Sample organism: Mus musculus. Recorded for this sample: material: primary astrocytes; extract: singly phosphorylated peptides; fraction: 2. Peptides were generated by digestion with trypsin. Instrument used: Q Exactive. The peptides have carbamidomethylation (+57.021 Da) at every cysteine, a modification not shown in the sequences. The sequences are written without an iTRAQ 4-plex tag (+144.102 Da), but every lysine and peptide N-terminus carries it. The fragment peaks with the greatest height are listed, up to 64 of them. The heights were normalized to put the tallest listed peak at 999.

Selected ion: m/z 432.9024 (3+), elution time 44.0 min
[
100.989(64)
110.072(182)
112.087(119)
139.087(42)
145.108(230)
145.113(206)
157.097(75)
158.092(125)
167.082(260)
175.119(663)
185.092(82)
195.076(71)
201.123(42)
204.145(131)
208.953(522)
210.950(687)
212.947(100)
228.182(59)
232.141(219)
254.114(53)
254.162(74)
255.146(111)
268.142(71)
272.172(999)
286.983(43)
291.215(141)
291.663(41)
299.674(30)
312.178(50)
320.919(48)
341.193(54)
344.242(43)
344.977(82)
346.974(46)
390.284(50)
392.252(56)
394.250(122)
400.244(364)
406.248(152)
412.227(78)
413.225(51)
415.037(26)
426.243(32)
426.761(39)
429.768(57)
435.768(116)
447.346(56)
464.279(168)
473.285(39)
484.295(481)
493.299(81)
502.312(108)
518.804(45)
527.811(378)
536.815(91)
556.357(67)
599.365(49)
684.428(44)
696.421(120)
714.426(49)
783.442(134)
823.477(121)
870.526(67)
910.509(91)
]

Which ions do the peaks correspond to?
112.087 imm. R-17 | 145.108 intact tag | 157.097 PS-28 internal | 158.092 y1-17 | 167.082 PS-18 internal | 175.119 y1 | 185.092 PS internal | 204.145 a1 | 232.141 b1 | 254.162 y2-18 | 255.146 y2-17 | 272.172 y2 | 341.193 y3-98 | 344.242 KA internal | 392.252 y6-98^2+ | 394.250 b5^2+ | 400.244 precursor-98^3+ | 412.227 y4-98 | 429.768 b6^2+ | 435.768 y7-98^2+ | 464.279 b7-98^2+ | 484.295 y8-98^2+ | 556.357 PSVK internal | 684.428 y5-98 | 870.526 y7-98

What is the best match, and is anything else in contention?
SPSVKAS[Phospho]PR 0.99

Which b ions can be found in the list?
b1, b5 and b6.